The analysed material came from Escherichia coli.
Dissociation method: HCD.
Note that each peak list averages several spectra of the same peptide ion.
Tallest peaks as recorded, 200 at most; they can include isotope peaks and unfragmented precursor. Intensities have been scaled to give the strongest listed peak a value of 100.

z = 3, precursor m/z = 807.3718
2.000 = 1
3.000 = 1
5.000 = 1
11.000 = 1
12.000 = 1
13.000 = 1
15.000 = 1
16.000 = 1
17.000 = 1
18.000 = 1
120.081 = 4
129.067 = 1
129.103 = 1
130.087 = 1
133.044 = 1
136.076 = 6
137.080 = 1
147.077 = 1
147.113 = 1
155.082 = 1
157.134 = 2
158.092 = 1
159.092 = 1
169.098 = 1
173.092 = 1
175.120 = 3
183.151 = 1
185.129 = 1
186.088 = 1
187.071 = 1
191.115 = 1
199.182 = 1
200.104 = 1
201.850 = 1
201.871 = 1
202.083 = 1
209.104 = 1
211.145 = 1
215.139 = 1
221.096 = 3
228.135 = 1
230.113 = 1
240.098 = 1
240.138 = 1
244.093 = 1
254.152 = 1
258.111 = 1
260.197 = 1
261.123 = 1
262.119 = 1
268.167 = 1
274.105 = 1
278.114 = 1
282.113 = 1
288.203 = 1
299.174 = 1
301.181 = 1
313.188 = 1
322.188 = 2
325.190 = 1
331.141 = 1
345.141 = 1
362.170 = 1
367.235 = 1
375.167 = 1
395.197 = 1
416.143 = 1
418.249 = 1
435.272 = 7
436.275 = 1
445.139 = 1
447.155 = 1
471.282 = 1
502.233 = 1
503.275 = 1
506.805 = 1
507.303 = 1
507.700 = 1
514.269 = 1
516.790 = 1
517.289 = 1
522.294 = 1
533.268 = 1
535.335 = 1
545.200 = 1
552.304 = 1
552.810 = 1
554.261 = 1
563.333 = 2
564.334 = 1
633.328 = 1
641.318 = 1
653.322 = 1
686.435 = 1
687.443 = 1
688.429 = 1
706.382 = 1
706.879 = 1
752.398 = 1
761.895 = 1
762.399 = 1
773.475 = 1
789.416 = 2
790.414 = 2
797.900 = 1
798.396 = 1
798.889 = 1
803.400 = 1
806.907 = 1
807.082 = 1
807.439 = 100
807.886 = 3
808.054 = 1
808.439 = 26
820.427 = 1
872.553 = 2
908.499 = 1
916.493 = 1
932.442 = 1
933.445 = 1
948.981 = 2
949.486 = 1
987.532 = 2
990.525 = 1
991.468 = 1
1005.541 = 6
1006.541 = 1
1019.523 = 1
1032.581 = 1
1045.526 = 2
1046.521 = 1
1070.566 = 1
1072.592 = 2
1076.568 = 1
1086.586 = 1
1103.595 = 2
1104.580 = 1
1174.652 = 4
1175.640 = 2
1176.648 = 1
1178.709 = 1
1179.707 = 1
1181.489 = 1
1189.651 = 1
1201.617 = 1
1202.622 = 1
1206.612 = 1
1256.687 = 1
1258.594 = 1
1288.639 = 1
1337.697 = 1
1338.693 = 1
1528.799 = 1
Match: AIQLHPLVC[Carbamidomethyl]AAYNADFDGDQMA (90%)
PTMs: carbamidomethylation on C9 | Molecular formula: C105H158N28O34S2 | Monoisotopic mass: 2419.0937 Da | Backbone bonds with an ion: 11 of 21 | From protein: DNA-directed RNA polymerase subunit beta' (rpoC, P0A8T7) | Species: Escherichia coli | Residues the ladder does not order: A1-I2, L4-H5, P6-L7, N13-A14, D15-Q20, M21-A22
Ions assigned:
  221.096 y2+
  185.129 b2+
  313.188 b3+
  563.333 b5+
  773.475 b7+
  872.553 b8+
  1032.581 b9+
  516.790 b9++
  1103.595 b10+
  552.304 b10++
  1174.652 b11+
  1337.697 b12+
  761.895 b14++
  331.141 y3-H2O+
  447.155 y4-NH3+
  322.188 b6-NH3++
  1086.586 b10-NH3+
  157.134 a2+
  535.335 a5+
  416.143 internal-DGDQ
  120.081 Imm-F
  133.044 Imm-C(cam)
  136.076 Imm-Y
  137.080 Imm-Y M+1
  517.289 b9++ M+1
  552.810 b10++ M+1
  564.334 b5+ M+1
  762.399 b14++ M+1
  1104.580 b10+ M+1
  1175.640 b11+ M+1
  1176.648 b11+ M+2
  1338.693 b12+ M+1